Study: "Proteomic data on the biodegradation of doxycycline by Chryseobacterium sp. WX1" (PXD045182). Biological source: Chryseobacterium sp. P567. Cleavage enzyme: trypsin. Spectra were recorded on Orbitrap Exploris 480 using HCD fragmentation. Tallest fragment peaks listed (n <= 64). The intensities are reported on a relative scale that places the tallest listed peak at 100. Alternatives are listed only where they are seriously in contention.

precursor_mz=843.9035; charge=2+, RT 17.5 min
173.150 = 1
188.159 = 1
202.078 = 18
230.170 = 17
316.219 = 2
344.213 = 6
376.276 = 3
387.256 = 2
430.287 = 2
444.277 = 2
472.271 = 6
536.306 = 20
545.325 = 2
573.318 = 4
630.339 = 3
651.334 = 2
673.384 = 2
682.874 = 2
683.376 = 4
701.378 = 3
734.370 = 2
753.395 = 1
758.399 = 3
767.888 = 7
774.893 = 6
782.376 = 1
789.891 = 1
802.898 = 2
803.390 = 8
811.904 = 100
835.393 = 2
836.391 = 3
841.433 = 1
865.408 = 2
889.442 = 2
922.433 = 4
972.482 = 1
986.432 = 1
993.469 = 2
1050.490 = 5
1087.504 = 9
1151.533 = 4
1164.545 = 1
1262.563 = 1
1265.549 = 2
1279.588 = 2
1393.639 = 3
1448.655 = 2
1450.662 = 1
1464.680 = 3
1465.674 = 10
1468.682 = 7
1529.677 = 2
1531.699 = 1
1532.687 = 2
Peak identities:
230.170: whole tag
316.219: a1
344.213: b1
376.276: y1
444.277: a2
472.271: b2
536.306: y2
545.325: a3
573.318: b3
630.339: b4
651.334: y3
673.384: a5
701.378: b5
734.370: y4-CH4SO
758.399: b6
811.904: precursor-CH4SO^2
835.393: precursor-NH3^2
865.408: y5-CH4SO
889.442: b7
922.433: y6-CH4SO
972.482: b8-CH4SO
986.432: y6
993.469: y7-CH4SO
1050.490: y8-CH4SO
1087.504: b9-CH4SO
1151.533: y9-CH4SO
Call: (+229.16)-NQTGAGMM(+15.99)DC(+57.02)K(+229.16)
Probability: 0.55
Could also be: (+229.16)-NQTGAGM(+15.99)MDC(+57.02)K(+229.16) 0.40
The peaks do not settle the modification site.